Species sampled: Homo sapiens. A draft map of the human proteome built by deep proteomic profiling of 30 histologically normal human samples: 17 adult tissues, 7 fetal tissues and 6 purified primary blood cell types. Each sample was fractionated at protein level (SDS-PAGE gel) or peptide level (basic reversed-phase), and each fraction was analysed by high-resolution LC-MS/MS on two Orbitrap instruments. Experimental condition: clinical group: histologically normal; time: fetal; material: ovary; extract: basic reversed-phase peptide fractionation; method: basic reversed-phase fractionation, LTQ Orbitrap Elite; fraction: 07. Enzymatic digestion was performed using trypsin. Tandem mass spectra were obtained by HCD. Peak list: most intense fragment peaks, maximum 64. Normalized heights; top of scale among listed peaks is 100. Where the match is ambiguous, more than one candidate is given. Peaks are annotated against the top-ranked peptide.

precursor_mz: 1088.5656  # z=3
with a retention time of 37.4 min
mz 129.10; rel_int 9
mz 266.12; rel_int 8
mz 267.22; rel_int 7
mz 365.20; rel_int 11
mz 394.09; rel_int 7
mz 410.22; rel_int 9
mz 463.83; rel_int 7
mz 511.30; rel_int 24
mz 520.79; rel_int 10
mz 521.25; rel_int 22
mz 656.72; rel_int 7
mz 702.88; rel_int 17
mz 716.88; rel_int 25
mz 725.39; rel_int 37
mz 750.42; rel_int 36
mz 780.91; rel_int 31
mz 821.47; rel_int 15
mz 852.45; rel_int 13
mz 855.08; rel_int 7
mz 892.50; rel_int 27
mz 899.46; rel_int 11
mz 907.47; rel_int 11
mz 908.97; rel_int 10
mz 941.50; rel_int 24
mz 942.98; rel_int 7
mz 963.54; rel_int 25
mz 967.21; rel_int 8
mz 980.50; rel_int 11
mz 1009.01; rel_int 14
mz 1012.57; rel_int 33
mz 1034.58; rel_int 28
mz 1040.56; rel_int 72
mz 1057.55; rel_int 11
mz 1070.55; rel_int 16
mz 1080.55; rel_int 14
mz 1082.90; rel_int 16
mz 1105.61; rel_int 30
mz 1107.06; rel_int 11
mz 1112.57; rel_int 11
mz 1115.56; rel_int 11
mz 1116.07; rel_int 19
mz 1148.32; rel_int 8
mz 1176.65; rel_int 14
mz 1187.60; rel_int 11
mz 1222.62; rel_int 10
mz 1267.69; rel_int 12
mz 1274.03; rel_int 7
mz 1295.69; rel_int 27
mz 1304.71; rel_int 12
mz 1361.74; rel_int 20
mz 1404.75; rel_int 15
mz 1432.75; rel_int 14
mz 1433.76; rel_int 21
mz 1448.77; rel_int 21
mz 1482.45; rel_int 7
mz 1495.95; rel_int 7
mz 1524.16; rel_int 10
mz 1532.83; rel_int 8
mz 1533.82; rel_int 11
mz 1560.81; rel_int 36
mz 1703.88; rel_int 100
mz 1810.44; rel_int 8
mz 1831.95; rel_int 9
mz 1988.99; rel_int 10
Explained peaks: y5 = 511.30 | y8 +PAA = 750.42 | y9 +A = 821.47 | y10 +A = 892.50 | y11 +A = 963.54 | y12 +A = 1034.58 | y13 +A = 1105.61 | y14 +A = 1176.65 | y16 +GA = 1304.71 | y17 +G = 1361.74 | y18 +S = 1448.77 | y21 +PSA = 1703.88 | y21 2+ = 852.45 | y22 +Q = 1831.95 | y26 2+ = 1112.57 | b10 = 941.50 | b11 +V = 1040.56 | b11 2+ = 520.79 | b14 +PSA = 1295.69 | b15 +H = 1432.75 | b15 2+ = 716.88 | b16 +Q = 1560.81 | b16 2+ = 780.91 | b21 2+ = 980.50 | b22 2+ +G = 1009.01 | b25 2+ +AAA = 1115.56 | y22-H2O 2+ = 907.47 | b19-H2O 2+ = 899.46 | b20-H2O 2+ = 942.98 | b25-NH3 2+ = 1107.06 | a11 = 1012.57 | a14 = 1267.69 | a15 = 1404.75 | prec-NH3 3+ = 1082.90 | internal HQ = 266.12 | internal PSAHQ = 521.25 | b15 iso1 = 1433.76
Interpretation: AAAAGRFPAQVPSAHQPSASGGAAAAAAAPAAPAAPR
Confidence: fairly high
Mods: none
Calculated monoisotopic mass: 3262.6708 Da
Precursor error: +1.3 ppm
Species: Homo sapiens
Observed mass: 3262.675 Da
Stretches of unproven order: A1-Q10, P12-A14, P17-A19, P30-A32, P33-R37